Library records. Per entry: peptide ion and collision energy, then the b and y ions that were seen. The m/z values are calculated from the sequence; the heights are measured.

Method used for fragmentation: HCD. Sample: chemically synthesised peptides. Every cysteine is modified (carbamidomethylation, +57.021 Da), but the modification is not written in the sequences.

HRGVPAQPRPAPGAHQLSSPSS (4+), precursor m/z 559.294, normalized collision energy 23
106.050 2 y1
193.082 2 y2
225.632 1 b4²⁺
274.159 1 b5²⁺
290.135 27 y3
309.677 1 b6²⁺
373.706 4 b7²⁺
377.167 3 y4
450.257 1 b4
500.283 1 b9²⁺
510.611 2 b15³⁺
553.298 15 b16³⁺
584.328 1 b11²⁺
590.992 21 b17³⁺
618.347 1 b6
620.003 24 b18³⁺
649.014 100 b19³⁺
661.365 1 b13²⁺
681.365 2 b20³⁺
696.884 2 b14²⁺
710.375 81 b21³⁺
744.881 5 y15²⁺
746.406 1 b7
765.413 3 b15²⁺
808.911 1 y16²⁺
829.443 1 b16²⁺
885.985 1 b17²⁺

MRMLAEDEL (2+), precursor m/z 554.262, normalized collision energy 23
132.102 62 y1
261.145 9 y2
288.149 8 b2
302.159 1 b5²⁺
366.680 3 b6²⁺
376.171 11 y3
419.189 5 b3
424.194 28 b7²⁺
488.715 33 b8²⁺
505.214 5 y4
532.273 36 b4
576.251 4 y5
603.311 39 b5
732.353 56 b6
847.380 67 b7
976.423 100 b8

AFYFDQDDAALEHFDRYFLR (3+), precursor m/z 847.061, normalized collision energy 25
175.119 4 y1
219.113 21 b2
382.176 23 b3
529.245 4 b4
733.881 6 y11²⁺
769.399 10 y12²⁺
826.913 11 y13²⁺
884.426 17 y14²⁺
948.455 24 y15²⁺
1005.969 68 y16²⁺
1079.503 100 y17²⁺
1161.035 53 y18²⁺

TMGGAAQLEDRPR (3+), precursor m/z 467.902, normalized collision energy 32
175.119 3 y1
214.640 2 y3²⁺
233.095 4 b2
272.172 6 y2
290.117 1 b3
336.675 1 y5²⁺
393.217 1 y6²⁺
428.273 11 y3
457.246 2 y7²⁺
492.765 5 y8²⁺
528.283 3 y9²⁺
543.300 2 y4
556.794 8 y10²⁺
585.305 100 y11²⁺
650.825 9 y12²⁺
672.342 1 y5
785.426 2 y6
913.485 1 y7
984.522 1 y8

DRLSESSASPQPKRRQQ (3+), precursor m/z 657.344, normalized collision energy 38
147.076 16 y1
272.135 35 b2
301.151 3 b5²⁺
385.219 9 b3
388.183 5 b7²⁺
406.746 22 y6²⁺
423.701 3 b8²⁺
431.236 17 y3
467.217 10 b9²⁺
470.775 3 y7²⁺
472.251 9 b4
519.302 29 y8²⁺
562.818 10 y9²⁺
587.337 4 y4
598.336 19 y10²⁺
601.294 31 b5
641.852 23 y11²⁺
685.368 69 y12²⁺
688.326 18 b6
749.890 33 y13²⁺
775.358 42 b7
793.406 100 y14²⁺
812.485 13 y6
846.395 51 b8
848.448 4 b15²⁺
849.948 61 y15²⁺
933.427 81 b9
1037.596 4 y8
1158.539 10 b11

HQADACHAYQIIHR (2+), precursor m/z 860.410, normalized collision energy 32
175.119 46 y1
266.125 86 b2
312.178 32 y2
337.162 13 b3
425.262 23 y3
452.189 28 b4
519.286 7 y8²⁺
523.226 17 b5
538.346 13 y4
591.741 6 b10²⁺
634.819 6 y10²⁺
666.405 18 y5
683.257 17 b6
692.333 11 y11²⁺
727.852 27 y12²⁺
791.881 25 y13²⁺
820.315 13 b7
829.468 36 y6
891.353 11 b8
900.505 46 y7
1037.564 40 y8
1054.416 11 b9
1182.474 12 b10
1197.595 33 y9
1268.632 50 y10
1295.559 10 b11
1383.659 37 y11
1408.643 11 b12
1454.696 100 y12
1545.702 7 b13
1582.754 12 y13

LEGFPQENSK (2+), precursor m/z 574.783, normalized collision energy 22
147.113 1 y1
234.145 2 y2
243.134 48 b2
300.155 17 b3
348.188 2 y3
351.674 9 y6²⁺
425.209 2 y7²⁺
447.224 25 b4
453.719 3 y8²⁺
477.230 3 y4
518.241 7 y9²⁺
544.277 1 b5
605.289 2 y5
672.335 1 b6
702.342 100 y6
801.378 1 b7
849.410 5 y7
906.432 64 y8
915.421 1 b8
1002.453 1 b9
1035.474 5 y9